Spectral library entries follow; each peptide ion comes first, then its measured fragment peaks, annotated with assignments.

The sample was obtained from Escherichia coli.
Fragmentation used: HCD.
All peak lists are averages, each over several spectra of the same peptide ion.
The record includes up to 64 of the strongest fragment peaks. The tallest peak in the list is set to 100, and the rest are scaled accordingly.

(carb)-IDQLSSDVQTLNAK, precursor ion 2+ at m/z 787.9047
120.081|16
129.066|6
129.102|76 [a1]
130.087|12 [y1-NH3]
133.061|11
136.076|16
143.118|5
147.113|22 [y1]
171.113|9
175.119|15
197.129|12
200.140|5 [y2-H2O]
201.124|14 [y2-NH3]
212.103|5 [int QT-H2O]
214.156|8 [int QL-CO]
218.150|19 [y2]
221.130|7
228.135|8 [int VQ]
229.118|15
230.114|7 [int QT]
242.150|10 [int QL]
244.093|46 [int DQ]
272.128|31 [b2]
299.173|4 [int LNA]
311.172|6 [int QLS-H2O]
312.156|10
315.167|12 [y3-NH3]
329.183|11 [int QLS]
332.193|42 [y3]
357.177|36 [int DQL]
389.166|7 [int SSDV]
399.188|87
400.186|40 [b3]
444.207|8 [int DQLS]
445.278|20 [y4]
513.272|14 [b4]
546.326|36 [y5]
656.376|6 [y6-H2O]
657.360|9 [y6-NH3]
674.383|25 [y6]
713.349|8
743.406|15
773.454|23 [y7]
888.480|19 [y8]
916.441|5
975.511|38 [y9]
1044.532|9 [y10-H2O]
1062.544|100 [y10]
1157.614|5 [y11-H2O]
1175.630|32 [y11]
Assignment confidence: 0.99

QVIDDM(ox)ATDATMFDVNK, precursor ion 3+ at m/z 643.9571
251.150|4
261.155|10 [y2]
265.119|3
284.123|6
301.783|100
302.133|5
324.192|5 [b3-NH3]
341.218|4 [b3]
344.144|18 [int IDD]
362.100|3
412.186|4
465.198|3
475.250|6 [y4]
498.111|18
498.186|4
498.260|4
514.297|53
545.238|3
553.257|4 [b5-H2O]
554.244|16 [b5-NH3]
571.272|4 [b5]
589.230|4
594.251|4
622.320|6 [y5]
660.646|3
685.284|5
702.315|3
730.372|6
732.736|3
753.358|6 [y6]
773.998|9
801.366|4
925.442|4 [y8]
948.425|6
989.417|3
1008.461|5
1040.464|11 [y9]
1059.466|3
1137.508|6
1141.524|25 [y10]
1142.506|4
1208.532|5
1212.561|20 [y11]
1217.661|6
1275.555|5
1343.594|5
1346.675|3
1374.617|3
1385.245|4
1392.623|10
1448.731|6
1458.599|5
1459.632|3
1470.635|3
1521.662|5
1573.649|19
1592.713|3
1660.921|4
1661.928|5
1686.737|21
1739.744|11
1809.354|4
1992.550|9
2208.385|3
Assignment confidence: 0.99

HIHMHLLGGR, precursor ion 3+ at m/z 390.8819
83.061|3
84.081|2
86.097|27 [imm(L/I)]
89.060|4
93.045|2
104.053|5 [imm(M)]
110.072|100 [imm(H)]
112.087|3 [imm(R-NH3)]
115.087|2
116.071|2
120.081|25
129.102|3
130.086|2
133.086|4
136.076|2
138.066|3
147.113|2
149.023|11
158.092|6 [y1-NH3]
166.061|4
167.034|2
175.119|8 [y1]
177.102|1
177.112|1
178.134|4
193.108|6
199.180|5 [int LL-CO]
205.097|2
215.114|2 [y2-NH3]
223.155|19 [a2]
225.098|2
227.175|1 [int LL]
233.140|1 [b2-H2O]
234.124|2
241.111|4
252.154|2
261.135|1
272.135|6 [y3-NH3]
279.145|3
289.161|15 [y3]
303.224|1
314.660|23
326.697|4 [y6++]
328.658|9 [b5++]
337.198|2
365.193|2
370.198|15 [b3-H2O]
385.220|3
388.157|4
388.208|5 [b3]
402.245|32 [y4]
406.171|4 [int HMH]
410.185|17
452.225|1
460.747|4 [y8++]
491.254|2
515.330|23 [y5]
520.252|1
547.244|3
628.313|2 [a5]
633.296|3
652.388|12 [y6]
656.308|4 [b5]
783.428|8 [y7]
Assignment confidence: 0.99